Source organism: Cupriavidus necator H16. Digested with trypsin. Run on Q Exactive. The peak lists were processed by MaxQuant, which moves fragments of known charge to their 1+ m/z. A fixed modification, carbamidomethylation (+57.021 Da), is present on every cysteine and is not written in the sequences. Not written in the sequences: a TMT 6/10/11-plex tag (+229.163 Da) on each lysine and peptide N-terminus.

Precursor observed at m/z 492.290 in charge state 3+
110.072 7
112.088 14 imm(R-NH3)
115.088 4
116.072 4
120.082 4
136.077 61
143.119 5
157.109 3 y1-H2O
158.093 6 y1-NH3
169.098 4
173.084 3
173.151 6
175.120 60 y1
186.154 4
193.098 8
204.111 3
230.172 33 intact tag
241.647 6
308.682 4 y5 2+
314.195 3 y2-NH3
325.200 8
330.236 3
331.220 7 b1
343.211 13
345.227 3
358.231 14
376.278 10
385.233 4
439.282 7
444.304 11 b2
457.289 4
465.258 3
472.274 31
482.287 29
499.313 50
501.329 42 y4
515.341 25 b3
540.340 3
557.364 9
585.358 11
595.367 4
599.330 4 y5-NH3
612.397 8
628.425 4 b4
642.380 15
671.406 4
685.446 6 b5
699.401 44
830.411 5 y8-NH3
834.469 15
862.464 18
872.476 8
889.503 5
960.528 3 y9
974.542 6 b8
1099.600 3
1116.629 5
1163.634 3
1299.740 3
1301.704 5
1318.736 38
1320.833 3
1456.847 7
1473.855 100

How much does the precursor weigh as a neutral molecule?
It comes to 1473.848 Da, via (m/z − 1.00728) × 3.

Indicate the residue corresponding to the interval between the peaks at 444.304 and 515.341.
Spacing 71.037 -> alanine (A), residue mass 71.037.

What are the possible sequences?
TIALGSSDGLRR
Conf.: secure
Probably mixed in: QNLGGYLPARR (3+), giving 472.274 b2, 499.313 y4, 585.358 b3, 612.397 y5, 642.380 b4, 699.401 b5, 862.464 b6, 889.503 y8, 1116.629 y10, 1299.740 b10